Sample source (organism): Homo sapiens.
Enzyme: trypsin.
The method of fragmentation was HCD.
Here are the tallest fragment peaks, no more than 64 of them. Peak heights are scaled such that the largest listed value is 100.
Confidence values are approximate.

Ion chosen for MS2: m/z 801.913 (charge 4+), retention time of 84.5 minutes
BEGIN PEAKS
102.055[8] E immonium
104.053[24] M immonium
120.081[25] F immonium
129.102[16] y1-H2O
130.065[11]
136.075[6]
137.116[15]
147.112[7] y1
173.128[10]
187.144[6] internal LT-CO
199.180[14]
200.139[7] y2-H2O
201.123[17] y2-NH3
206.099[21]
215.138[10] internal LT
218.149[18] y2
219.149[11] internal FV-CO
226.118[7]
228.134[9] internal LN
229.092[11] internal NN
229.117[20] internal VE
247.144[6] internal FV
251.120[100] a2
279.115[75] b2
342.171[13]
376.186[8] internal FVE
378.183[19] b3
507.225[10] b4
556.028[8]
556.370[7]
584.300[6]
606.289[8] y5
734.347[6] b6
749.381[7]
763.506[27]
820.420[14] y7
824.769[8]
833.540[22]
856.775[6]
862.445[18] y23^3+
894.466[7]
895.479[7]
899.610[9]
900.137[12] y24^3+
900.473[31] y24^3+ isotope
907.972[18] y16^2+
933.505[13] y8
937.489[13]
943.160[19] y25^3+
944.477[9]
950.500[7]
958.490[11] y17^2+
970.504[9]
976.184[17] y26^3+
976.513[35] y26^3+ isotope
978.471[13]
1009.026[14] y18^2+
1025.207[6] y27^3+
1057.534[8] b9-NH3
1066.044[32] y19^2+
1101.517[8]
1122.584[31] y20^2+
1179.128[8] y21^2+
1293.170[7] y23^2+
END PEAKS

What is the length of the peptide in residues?
28 residues long.

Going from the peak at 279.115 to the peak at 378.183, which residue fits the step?
The difference is 99.068, which corresponds to valine (V), residue mass 99.068.

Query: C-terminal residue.
Lysine, written K.

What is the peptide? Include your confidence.
MFVELNNLLNTTPDRAEQGKLTLLC(+57.02)DAK (prob. 99%)

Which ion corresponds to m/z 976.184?
You are looking at y26^3+ at m/z 976.184, which corresponds to the last 26 residues (VELNNLLNTTPDRAEQGKLTLLCDAK), charge 3+.